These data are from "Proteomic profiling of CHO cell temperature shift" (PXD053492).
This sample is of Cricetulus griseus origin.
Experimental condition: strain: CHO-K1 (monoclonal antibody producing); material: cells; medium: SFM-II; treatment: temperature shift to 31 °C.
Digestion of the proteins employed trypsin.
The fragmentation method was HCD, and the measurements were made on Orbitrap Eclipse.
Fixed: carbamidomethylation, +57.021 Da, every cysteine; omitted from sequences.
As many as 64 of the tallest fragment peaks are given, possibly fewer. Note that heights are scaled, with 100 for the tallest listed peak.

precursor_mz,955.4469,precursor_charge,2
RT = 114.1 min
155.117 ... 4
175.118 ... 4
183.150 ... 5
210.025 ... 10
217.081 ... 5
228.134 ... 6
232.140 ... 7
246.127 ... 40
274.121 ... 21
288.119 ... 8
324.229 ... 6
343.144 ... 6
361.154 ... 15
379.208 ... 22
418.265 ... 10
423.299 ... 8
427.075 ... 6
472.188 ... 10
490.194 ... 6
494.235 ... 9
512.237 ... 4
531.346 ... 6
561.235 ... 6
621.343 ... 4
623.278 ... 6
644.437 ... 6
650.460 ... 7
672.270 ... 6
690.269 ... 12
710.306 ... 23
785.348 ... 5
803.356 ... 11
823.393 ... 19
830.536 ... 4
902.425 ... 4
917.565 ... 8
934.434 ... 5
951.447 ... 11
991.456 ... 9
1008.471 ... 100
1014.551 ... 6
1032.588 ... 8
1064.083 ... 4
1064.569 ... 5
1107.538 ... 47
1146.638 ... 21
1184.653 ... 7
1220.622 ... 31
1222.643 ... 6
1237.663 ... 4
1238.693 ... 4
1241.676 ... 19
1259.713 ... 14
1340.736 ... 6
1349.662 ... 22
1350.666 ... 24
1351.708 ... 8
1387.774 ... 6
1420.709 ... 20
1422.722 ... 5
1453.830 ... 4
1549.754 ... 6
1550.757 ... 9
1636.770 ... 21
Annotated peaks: 175.118 y1; 232.140 y2; 379.208 y3; 494.235 y4; 623.278 y5; 710.306 y6; 823.393 y7; 951.447 y8; 1008.471 y9; 1107.538 y10; 1220.622 y11; 1349.662 y12; 1420.709 y13; 1549.754 y14; 1636.770 y15; 274.121 b2; 361.154 b3; 490.194 b4; 561.235 b5; 690.269 b6; 803.356 b7; 902.425 b8; 934.434 y8-17; 991.456 y9-17; 343.144 b3-18; 472.188 b4-18; 672.270 b6-18; 785.348 b7-18; 246.127 a2; 217.081 internal SE; 288.119 internal SEA; 1350.666 y12 M+1; 1550.757 y14 M+1
Proposed sequence: CLSEAELVGQLSEDFGR - high
Intensity explained: 71%
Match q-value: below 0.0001
Order taken from the database: C1-L2
Likely also present: KVPILVAQEGDSLQQLNDSSVIISALK, charge 3, m/z 955.86; its peaks: 418.265 y4; 531.346 y5; 650.460 b6; 830.536 y8; 917.565 y9; 1032.588 y10; 1146.638 y11; 1259.713 y12; 1387.774 y13